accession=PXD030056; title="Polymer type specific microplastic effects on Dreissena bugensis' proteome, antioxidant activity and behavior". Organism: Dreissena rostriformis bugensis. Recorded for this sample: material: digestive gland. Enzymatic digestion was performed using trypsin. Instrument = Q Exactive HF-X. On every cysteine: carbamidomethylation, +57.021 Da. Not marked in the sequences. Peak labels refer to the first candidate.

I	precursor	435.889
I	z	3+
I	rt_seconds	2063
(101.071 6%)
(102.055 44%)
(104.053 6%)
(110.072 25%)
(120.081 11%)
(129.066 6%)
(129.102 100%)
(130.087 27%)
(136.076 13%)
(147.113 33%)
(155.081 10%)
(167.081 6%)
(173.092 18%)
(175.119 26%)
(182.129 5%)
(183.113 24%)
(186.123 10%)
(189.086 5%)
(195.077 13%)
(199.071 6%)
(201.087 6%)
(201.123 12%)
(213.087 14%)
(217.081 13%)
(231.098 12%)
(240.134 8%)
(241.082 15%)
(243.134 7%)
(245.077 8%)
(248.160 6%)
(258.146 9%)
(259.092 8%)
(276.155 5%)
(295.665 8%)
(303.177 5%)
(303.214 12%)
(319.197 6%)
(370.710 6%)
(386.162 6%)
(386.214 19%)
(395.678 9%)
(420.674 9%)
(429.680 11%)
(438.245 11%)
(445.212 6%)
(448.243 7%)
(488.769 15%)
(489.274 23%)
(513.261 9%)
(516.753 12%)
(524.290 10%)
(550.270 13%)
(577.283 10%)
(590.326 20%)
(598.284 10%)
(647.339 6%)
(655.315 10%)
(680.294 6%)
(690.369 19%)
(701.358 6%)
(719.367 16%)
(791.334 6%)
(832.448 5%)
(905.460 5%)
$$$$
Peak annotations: 147.11 -> y1; 248.16 -> y2; 319.20 -> y3; 448.24 -> y4; 577.28 -> y5; 690.37 -> y6; 438.25 -> y8²⁺; 488.77 -> y9²⁺; 524.29 -> y10²⁺; 259.09 -> b2; 129.10 -> y1-H2O; 130.09 -> y1-NH3; 241.08 -> b2-H2O; 598.28 -> b6-H2O; 102.06 -> a1; 231.10 -> a2
Candidate: EEATGKLEEATK - confident
Molecular formula: C54H92N14O23; Bond coverage: 9 of 11; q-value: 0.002; Protein match: Tropomyosin (DPMN_114642, A0A9D4QRY0); Position in protein: 107-118; Neutral mass: 1304.645 Da; Peptide ends: one end was not made by the enzyme; Order taken from the database: G5-K6